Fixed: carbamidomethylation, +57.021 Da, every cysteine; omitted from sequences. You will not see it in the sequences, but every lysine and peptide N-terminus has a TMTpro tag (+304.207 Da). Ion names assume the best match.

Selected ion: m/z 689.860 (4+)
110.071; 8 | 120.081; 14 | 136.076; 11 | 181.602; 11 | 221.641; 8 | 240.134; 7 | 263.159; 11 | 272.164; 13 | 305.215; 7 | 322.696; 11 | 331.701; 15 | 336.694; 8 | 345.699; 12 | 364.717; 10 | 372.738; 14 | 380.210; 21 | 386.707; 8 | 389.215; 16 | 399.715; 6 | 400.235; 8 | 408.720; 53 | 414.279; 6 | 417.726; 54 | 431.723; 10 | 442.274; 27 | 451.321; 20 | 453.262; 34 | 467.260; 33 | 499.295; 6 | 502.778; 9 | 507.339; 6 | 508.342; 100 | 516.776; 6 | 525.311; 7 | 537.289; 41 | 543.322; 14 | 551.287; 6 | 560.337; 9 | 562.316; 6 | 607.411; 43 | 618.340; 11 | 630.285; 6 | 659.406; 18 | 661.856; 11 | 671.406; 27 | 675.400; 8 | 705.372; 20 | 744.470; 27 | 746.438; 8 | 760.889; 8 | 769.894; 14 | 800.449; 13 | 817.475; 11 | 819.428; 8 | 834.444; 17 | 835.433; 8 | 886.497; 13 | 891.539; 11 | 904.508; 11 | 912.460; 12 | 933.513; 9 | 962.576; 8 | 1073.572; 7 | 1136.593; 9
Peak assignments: 451.321 [y1 +K], 508.342 [y2 +G], 607.411 [y3 +V], 744.470 [y4 +H], 372.738 [y4^2+], 891.539 [y5 +F], 962.576 [y6 +A], 618.340 [y9^2+ +SGE], 661.856 [y10^2+ +S], 705.372 [y11^2+ +S], 769.894 [y12^2+ +E], 819.428 [y13^2+ +V], 912.460 [y15^2+ +AS(fo)], 442.274 [b1 +H], 221.641 [b1^2+], 543.322 [b2 +T], 272.164 [b2^2+], 345.699 [b3^2+ +F], 389.215 [b4^2+ +S], 834.444 [b5 +G], 417.726 [b5^2+], 933.513 [b6 +V], 467.260 [b6^2+], 502.778 [b7^2+ +A], 760.889 [y12-18^2+], 525.311 [b2-18], 263.159 [b2-18^2+], 336.694 [b3-18^2+], 380.210 [b4-18^2+], 408.720 [b5-18^2+], 551.287 [b8-18^2+], 414.279 [a1], 110.071 [imm H], 120.081 [imm F], 305.215 [intact tag]
Peptide call: HTFSGVAS(fo)VESSSGEAFHVGK [fairly confident]
Modifications: formylation on S8
Monoisotopic mass: 2755.4063 Da
Share of listed intensity explained: 66%
Residues the ladder does not order: S13-E15

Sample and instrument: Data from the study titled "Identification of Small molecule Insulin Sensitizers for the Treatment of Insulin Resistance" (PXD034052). The sample analysed here came from Mus musculus. Conditions of this sample: multiplex: pooled TMTpro-16plex channels of mixed experimental conditions. The enzyme used for digestion was trypsin. MS instrument: Orbitrap Eclipse | fragmentation: HCD.